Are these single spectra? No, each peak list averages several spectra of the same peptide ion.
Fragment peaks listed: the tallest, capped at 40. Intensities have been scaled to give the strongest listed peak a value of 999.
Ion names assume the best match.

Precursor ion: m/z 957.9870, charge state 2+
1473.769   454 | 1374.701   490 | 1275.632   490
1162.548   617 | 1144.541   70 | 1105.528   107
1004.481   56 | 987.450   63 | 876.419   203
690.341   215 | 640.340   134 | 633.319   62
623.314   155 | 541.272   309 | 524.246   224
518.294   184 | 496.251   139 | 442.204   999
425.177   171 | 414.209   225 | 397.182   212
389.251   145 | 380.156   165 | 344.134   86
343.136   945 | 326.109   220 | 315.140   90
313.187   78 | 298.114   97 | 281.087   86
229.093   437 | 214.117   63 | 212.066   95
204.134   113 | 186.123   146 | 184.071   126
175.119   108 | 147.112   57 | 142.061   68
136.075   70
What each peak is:
m/z 147.112: y1
m/z 204.134: y2
m/z 389.251: y4
m/z 518.294: y5
m/z 633.319: y6
m/z 690.341: y7
m/z 876.419: y8
m/z 1004.481: y9
m/z 1105.528: y10
m/z 1162.548: y11
m/z 1275.632: y12
m/z 1374.701: y13
m/z 1473.769: y14
m/z 229.093: b2
m/z 343.136: b3
m/z 442.204: b4
m/z 541.272: b5
m/z 640.340: b6
m/z 186.123: y2-H2O
m/z 987.450: y9-NH3
m/z 1144.541: y11-H2O
m/z 212.066: b2-NH3
m/z 326.109: b3-NH3
m/z 425.177: b4-NH3
m/z 524.246: b5-NH3
m/z 623.314: b6-NH3
m/z 315.140: a3
m/z 414.209: a4
m/z 214.117: int NV
m/z 313.187: int NVV
m/z 344.134: b3 M+1
Possible sequences:
  [Carbamidomethyl]-GNNVVVLGTQWGDEGKGK, near certain
PTMs: carbamidomethylation on the N-terminus
Theoretical neutral mass: 1913.9595 Da
Backbone bonds with an ion: 15 of 17
Residues whose order the peaks leave open: G1-N2, G15-K16

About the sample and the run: Organism: Escherichia coli. Frag. method: HCD.